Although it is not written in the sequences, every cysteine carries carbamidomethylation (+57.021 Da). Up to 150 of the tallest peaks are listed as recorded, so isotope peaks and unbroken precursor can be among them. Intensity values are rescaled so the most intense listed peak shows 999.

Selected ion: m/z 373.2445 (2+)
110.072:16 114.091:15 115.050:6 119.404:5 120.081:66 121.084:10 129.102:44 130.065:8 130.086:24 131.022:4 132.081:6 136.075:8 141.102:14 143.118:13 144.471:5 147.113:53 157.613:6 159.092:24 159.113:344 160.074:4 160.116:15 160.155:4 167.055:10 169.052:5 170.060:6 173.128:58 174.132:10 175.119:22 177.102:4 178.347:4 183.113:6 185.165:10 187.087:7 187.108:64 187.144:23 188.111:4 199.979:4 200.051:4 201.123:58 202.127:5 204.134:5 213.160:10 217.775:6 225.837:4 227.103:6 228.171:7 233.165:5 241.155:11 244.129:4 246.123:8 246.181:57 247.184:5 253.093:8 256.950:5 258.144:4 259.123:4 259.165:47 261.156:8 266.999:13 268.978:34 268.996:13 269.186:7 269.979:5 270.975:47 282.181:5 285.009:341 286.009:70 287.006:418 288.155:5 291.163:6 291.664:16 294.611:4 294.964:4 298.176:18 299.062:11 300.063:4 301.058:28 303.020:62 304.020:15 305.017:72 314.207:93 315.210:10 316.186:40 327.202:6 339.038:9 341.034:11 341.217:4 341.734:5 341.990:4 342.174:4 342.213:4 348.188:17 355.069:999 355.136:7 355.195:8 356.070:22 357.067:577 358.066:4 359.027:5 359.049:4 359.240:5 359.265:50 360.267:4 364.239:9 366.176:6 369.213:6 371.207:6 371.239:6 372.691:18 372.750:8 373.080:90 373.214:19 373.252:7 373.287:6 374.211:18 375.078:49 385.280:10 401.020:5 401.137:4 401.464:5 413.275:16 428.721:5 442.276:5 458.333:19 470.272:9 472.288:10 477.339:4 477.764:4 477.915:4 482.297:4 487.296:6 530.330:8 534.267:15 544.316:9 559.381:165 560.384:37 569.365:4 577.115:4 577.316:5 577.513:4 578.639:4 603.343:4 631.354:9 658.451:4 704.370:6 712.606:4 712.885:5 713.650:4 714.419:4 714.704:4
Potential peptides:
- SVTVLVK, 99%
Elemental formula: C34H64N8O10
Monoisotopic mass: 744.4745 Da
Share of listed intensity explained: 19%
Bonds covered: 6 of 6
Observed mass: 744.474 Da
Residues the ladder does not order: none
Annotated peaks: 147.11 [y1+]; 246.18 [y2+]; 359.27 [y3+]; 458.33 [y4+]; 559.38 [y5+]; 658.45 [y6+]; 187.11 [b2+]; 288.16 [b3+]; 129.10 [y1-H2O+]; 130.09 [y1-NH3+]; 228.17 [y2-H2O+]; 369.21 [b4-H2O+]; 482.30 [b5-H2O+]; 159.11 [a2+]; 364.24 [precursor-H2O++]; 160.12 [a2+ iso1]; 188.11 [b2+ iso1]; 247.18 [y2+ iso1]; 360.27 [y3+ iso1]; 560.38 [y5+ iso1]

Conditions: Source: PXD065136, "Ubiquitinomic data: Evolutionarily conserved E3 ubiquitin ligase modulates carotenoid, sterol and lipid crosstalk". The sample was taken from Phaffia rhodozyma. Proteins were proteolysed with trypsin. For these measurements the instrument was Q Exactive HF-X and fragmentation was done by HCD.